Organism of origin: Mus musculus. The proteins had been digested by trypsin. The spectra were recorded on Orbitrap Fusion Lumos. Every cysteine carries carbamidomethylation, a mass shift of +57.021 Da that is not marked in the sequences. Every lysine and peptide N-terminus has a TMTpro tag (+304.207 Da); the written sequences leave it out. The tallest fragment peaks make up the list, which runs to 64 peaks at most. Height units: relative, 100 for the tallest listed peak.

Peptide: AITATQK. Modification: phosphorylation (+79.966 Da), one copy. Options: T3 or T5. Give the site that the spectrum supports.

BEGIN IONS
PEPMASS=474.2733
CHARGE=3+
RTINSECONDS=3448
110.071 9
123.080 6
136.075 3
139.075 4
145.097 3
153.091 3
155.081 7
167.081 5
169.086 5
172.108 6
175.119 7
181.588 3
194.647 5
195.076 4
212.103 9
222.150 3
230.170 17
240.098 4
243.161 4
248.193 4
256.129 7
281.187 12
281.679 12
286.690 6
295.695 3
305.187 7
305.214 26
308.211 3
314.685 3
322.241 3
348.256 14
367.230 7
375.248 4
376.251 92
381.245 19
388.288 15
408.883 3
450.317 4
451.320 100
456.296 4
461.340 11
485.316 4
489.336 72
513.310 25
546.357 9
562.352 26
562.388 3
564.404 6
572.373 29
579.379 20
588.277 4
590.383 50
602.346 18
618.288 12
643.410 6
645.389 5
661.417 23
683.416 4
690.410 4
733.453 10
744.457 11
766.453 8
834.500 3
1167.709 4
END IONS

The ion evidence from b3 at 590.383 and b4 at 661.417 matches a modified T5 and not a modification on T3. It is on T5, making the peptide AITAT[Phospho]QK.

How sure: near certain, 99%
Annotation: 281.679 is y2-NH3^2 | 305.214 is whole tag | 348.256 is a1 | 367.230 is y4-H3PO4^2 | 376.251 is b1 | 451.320 is y1 | 461.340 is a2 | 489.336 is b2 | 562.352 is y2-NH3 | 562.388 is a3 | 572.373 is b3-H2O | 579.379 is y2 | 590.383 is b3 | 643.410 is b4-H2O | 661.417 is b4 | 733.453 is y4-H3PO4 | 744.457 is b5-H3PO4 | 834.500 is y5-H3PO4